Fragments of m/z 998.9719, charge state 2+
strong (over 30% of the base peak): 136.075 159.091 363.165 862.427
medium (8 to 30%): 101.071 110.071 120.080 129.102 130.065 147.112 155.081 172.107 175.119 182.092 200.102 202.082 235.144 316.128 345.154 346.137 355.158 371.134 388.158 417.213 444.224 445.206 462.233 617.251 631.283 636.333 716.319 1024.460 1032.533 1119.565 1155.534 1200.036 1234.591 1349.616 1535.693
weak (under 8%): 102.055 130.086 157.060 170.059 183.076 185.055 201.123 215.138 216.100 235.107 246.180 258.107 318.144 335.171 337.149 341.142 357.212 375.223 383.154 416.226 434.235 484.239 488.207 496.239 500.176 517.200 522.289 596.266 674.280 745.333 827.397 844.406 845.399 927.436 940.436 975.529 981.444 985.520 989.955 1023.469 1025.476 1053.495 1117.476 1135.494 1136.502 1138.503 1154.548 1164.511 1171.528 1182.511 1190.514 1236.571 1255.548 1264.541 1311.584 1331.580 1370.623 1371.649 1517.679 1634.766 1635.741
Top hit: QAYVWDDSGLPENFEVK (prob. 99%)
Modifications: none | Calculated mass: 1995.9214 Da | Share of listed intensity explained: 64% | Backbone bonds with an ion: 13 of 16 | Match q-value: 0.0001 | Taxon: Vibrio cholerae
Labelled peaks: 862.427 [y7], 363.165 [b3], 159.091 [Imm-W], 136.075 [Imm-Y], 1535.693 [y13], 200.102 [b2], 1349.616 [y12], 129.102 [y1-H2O], 1234.591 [y11], 1119.565 [y10], 617.251 [int(PENFE)], 1032.533 [y9], 445.206 [b4-NH3], 462.233 [b4], 346.137 [b3-NH3], 147.112 [y1], 172.107 [a2], 444.224 [b4-H2O], 345.154 [b3-H2O], 120.080 [Imm-F], 636.333 [y5], 182.092 [b2-H2O], 631.283 [b5-NH3], 716.319 [int(PENFEV)], 101.071 [a1], 246.180 [y2], 1634.766 [y14], 845.399 [y7-NH3], 130.086 [y1-NH3], 341.142 [int(PEN)], 989.955 [parent-H2O^2+], 183.076 [b2-NH3], 745.333 [b6-H2O], 335.171 [a3], 357.212 [y3-H2O], 1136.502 [b10 iso1], 375.223 [y3], 522.289 [y4], 1517.679 [y13-H2O], 102.055 [Imm-E], 235.107 [int(AY)], 1135.494 [b10]

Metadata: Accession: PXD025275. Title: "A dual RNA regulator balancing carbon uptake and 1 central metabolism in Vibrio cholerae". organism=Vibrio cholerae O1 biovar El Tor str. N16961. Conditions of this sample: material: cell lysate immunoprecipitate; genotype: wild type with SPA-tagged vcdP over-expression plasmid; treatment: anti-FLAG pull-down; medium: LB; time: mid-log phase. Peptides were generated by digestion with trypsin. Acquisition: HCD on Q Exactive Plus.